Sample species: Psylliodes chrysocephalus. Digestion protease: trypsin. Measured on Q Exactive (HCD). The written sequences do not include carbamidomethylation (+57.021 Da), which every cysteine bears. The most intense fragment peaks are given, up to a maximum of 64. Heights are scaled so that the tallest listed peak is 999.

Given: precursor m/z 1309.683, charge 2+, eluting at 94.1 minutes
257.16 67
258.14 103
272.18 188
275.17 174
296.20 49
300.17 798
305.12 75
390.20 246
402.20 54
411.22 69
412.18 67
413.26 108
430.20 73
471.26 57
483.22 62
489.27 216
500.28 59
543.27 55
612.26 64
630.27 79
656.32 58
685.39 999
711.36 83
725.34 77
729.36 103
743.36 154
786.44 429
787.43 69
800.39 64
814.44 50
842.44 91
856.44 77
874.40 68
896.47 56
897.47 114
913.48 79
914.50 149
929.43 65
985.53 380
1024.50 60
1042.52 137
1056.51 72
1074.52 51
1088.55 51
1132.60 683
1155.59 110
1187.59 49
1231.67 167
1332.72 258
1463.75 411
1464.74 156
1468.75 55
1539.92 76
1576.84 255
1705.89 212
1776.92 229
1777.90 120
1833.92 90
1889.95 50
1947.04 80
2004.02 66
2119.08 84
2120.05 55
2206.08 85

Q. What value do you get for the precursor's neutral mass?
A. The value is 2617.351 Da, the product of (m/z − 1.00728) and 2.

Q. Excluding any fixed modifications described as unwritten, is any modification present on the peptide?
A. Yes. Present: deamidation on N5.

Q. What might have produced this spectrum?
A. IWISN(deam)GGLAEIMTVFAQTPVVDQK
Estimated confidence: firm

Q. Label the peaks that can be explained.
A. y2 (275.17) | y3 (390.20) | y4 (489.27) | y6 (685.39) | y7 (786.44) | y8 (914.50) | y9 (985.53) | y10 (1132.60) | y11 (1231.67) | y12 (1332.72) | y13 (1463.75) | y14 (1576.84) | y15 (1705.89) | y16 (1776.92) | y18 (1947.04) | y20 (2119.08) | y21 (2206.08) | b2 (300.17) | b3 (413.26) | b4 (500.28) | b7 (729.36) | b8 (842.44) | b9 (913.48) | b10 (1042.52) | b11 (1155.59) | y2-H2O (257.16) | y2-NH3 (258.14) | y8-NH3 (897.47) | b10-H2O (1024.50) | b14-H2O (1468.75) | a2 (272.18) | int. PVV (296.20) | int. PVVD (411.22)

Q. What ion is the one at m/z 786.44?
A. The ion observed at m/z 786.44 is y7. It represents the last 7 residues (TPVVDQK), charge 1+.

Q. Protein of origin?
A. Very long-chain specific acyl-CoA dehydrogenase, mitochondrial (PSYICH_LOCUS4411, A0A9P0CMP5), residues 224 to 247.

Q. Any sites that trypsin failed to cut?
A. It has none.

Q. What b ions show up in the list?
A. b2, b3, b4, b7, b8, b9, b10 and b11.